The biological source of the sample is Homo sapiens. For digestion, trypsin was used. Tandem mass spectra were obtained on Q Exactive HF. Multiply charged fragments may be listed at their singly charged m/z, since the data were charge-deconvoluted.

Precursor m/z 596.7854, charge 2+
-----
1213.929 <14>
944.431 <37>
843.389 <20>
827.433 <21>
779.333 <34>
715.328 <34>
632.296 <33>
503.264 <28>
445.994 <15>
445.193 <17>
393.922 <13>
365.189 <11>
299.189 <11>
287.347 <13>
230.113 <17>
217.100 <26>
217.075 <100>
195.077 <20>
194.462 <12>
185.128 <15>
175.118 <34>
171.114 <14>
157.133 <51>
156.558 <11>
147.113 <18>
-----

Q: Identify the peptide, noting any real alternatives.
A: ALTQM[+15.9949]EEAQR
Confidence in the match: high

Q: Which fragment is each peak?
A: 157.133 a2 | 175.118 y1 | 185.128 b2 | 445.193 y7-H2O 2+ | 632.296 y5 | 779.333 y6 | 843.389 y7-CH4SO

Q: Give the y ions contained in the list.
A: y1, y5 and y6.